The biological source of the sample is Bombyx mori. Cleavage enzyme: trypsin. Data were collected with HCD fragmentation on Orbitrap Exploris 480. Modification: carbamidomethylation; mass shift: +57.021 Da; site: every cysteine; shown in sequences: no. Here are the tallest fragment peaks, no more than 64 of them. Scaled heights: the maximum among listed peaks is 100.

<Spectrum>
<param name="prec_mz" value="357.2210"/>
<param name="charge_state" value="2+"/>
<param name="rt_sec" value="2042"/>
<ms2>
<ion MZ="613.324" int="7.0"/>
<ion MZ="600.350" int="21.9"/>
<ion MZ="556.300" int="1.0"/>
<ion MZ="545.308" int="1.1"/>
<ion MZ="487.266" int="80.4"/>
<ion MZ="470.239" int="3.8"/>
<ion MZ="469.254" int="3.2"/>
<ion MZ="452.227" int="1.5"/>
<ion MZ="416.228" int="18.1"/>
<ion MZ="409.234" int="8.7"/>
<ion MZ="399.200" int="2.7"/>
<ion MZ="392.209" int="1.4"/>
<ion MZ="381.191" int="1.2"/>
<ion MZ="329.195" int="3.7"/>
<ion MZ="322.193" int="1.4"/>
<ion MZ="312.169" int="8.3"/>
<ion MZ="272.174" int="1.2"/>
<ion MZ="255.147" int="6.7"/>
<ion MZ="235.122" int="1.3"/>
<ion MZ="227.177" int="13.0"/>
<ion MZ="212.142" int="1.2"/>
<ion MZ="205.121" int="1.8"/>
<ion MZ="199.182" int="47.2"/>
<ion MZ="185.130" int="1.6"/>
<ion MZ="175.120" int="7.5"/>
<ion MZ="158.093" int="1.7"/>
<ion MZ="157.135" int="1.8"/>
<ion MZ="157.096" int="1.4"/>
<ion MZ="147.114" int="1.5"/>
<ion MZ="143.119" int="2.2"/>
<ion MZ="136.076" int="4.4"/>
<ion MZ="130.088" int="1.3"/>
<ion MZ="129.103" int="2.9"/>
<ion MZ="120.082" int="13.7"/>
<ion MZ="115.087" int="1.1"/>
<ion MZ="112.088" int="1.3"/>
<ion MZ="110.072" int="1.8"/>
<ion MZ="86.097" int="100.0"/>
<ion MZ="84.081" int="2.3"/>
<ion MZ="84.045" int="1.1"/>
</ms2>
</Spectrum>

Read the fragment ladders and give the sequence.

In neutral form, the 2+ precursor at m/z 357.2210 has a mass of 712.427 Da.

y fragments, read from the C-terminus, starting with one water and one proton (19.018):
y1 175.120: +156.102 = R
y2 272.174: +97.054 = P
y3 329.195: +57.021 = G
y4 416.228: +87.033 = S
y5 487.266: +71.038 = A
y6 600.350: +113.084 = L/I
Between the last y ion and the whole peptide (MH+): 113.08 = L/I

It matches LLASGPR, which is 712.423 Da by calculation. The ladders do not distinguish L from I.

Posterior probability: 99%
Interpreted peaks:
175.120	y1
272.174	y2
329.195	y3
416.228	y4
487.266	y5
600.350	y6
227.177	b2
158.093	y1-NH3
255.147	y2-NH3
312.169	y3-NH3
399.200	y4-NH3
469.254	y5-H2O
470.239	y5-NH3
199.182	a2
157.135	LA-CO internal
185.130	LA internal
86.097	immonium L/I
112.088	immonium R-NH3